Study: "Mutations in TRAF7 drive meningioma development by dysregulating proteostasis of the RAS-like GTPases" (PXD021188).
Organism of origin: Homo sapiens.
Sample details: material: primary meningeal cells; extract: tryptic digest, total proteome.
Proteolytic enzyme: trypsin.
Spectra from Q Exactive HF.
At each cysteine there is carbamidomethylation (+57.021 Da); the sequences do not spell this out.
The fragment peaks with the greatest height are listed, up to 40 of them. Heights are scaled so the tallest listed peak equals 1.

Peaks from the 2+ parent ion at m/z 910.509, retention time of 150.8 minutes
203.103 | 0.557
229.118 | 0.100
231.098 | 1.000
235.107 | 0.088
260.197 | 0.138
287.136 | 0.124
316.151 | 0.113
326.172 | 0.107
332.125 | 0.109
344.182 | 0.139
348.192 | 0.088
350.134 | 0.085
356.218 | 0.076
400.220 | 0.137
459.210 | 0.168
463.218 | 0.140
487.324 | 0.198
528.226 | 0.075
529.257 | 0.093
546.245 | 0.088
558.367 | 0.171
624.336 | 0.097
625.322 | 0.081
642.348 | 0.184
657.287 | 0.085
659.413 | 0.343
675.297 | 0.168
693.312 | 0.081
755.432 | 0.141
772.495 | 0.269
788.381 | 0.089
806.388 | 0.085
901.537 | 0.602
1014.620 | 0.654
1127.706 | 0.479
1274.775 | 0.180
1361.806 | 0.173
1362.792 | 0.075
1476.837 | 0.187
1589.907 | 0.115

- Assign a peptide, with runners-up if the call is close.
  {"TELDSFLIEITANILK": "99%"}

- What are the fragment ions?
  a2 (203.103), internal LD (229.118), b2 (231.098), internal SF (235.107), y2 (260.197), internal TAN (287.136), internal LDS (316.151), b3-H2O (326.172), internal DSF-H2O (332.125), b3 (344.182), internal SFL (348.192), internal DSF (350.134), internal LIE (356.218), internal ITAN (400.220), b4 (459.210), internal LDSF (463.218), y4 (487.324), b5-H2O (528.226), b5 (546.245), y5 (558.367), y6 (659.413), b6-H2O (675.297), b6 (693.312), y7 (772.495), b7-H2O (788.381), b7 (806.388), y8 (901.537), y9 (1014.620), y10 (1127.706), y11 (1274.775), y12 (1361.806), y13 (1476.837), y14 (1589.907)

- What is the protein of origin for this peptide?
  6-phosphogluconate dehydrogenase, decarboxylating (PGD, P52209), residues 226 to 241.

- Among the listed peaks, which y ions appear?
  y2, y4, y5, y6, y7, y8, y9, y10, y11, y12, y13 and y14.

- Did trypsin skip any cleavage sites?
  None were missed.